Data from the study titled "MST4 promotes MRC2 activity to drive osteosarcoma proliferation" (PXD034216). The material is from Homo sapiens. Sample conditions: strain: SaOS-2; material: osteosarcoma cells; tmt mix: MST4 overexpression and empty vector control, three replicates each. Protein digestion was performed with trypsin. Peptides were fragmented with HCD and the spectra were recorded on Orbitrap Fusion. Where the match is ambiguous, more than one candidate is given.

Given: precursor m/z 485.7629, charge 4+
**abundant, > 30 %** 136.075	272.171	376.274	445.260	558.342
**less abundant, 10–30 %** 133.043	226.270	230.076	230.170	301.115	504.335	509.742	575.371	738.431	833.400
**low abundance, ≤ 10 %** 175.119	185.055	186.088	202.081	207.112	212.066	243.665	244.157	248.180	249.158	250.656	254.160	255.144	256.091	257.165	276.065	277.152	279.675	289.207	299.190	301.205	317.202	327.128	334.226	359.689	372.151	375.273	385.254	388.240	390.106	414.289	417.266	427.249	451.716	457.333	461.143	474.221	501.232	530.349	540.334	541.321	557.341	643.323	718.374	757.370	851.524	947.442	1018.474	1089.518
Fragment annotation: imm C(cam) = 133.04, imm Y = 136.08, internal NA = 186.09, internal DN-28 = 202.08, internal DN = 230.08, cleaved tag = 230.17, y2-17(2+) = 244.16, internal LY-28 = 249.16, internal C[Carbamidomethyl]D = 276.07, internal LY = 277.15, y3-17(2+) = 279.68, a1 = 289.21, internal DNA = 301.12, b1 = 317.20, internal DNAA = 372.15, y1 = 376.27, internal C[Carbamidomethyl]DN = 390.11, a2 = 417.27, b2-18 = 427.25, b2 = 445.26, internal C[Carbamidomethyl]DNA = 461.14, y2 = 504.34, a3 = 530.35, b3-18 = 540.33, b3-17 = 541.32, b3 = 558.34, y3 = 575.37, b4 = 718.37, y4 = 738.43, b5 = 833.40, y5 = 851.52, b6 = 947.44, b7 = 1018.47, b8 = 1089.52
Shortlist:
1. [TMT6plex]-SQIC[Carbamidomethyl]DNAALYAQK[TMT6plex] [0.99]
PTMs: a TMT 6/10/11-plex tag on the N-terminus, carbamidomethylation on C4 and a TMT 6/10/11-plex tag on K13
Elemental formula: C78[13C]8H140N20[15N]2O26S
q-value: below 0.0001
Protein: Exportin-2 (CSE1L, P55060)
Protein positions: 269-281
Organism: Homo sapiens
Order taken from the database: none